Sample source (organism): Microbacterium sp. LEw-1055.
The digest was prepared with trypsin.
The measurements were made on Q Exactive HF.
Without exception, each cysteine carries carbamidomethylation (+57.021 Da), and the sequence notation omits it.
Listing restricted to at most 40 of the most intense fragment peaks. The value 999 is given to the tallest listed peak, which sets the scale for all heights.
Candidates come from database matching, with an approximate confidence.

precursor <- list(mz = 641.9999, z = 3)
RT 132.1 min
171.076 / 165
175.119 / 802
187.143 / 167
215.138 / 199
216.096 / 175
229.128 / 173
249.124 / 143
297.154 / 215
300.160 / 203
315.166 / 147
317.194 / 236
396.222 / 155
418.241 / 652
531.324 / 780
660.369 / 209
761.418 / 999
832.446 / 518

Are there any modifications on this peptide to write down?
None to report.

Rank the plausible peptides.
1) QSVVFTLADMATELTAAR - 99%

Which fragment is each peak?
175.119: y1+ | 317.194: y3+ | 418.241: y4+ | 531.324: y5+ | 660.369: y6+ | 761.418: y7+ | 832.446: y8+ | 216.096: b2+ | 315.166: b3+ | 229.128: y2-NH3+ | 297.154: b3-H2O+ | 396.222: b4-H2O+ | 187.143: int. TL-CO | 215.138: int. TL | 249.124: int. FT

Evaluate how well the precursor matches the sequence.
Referenced to the computed m/z of 641.9997, the error is +0.4 ppm.

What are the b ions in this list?
b2 and b3.

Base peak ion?
m/z 761.418 represents y7+, namely the last 7 residues (TELTAAR), charge 1+.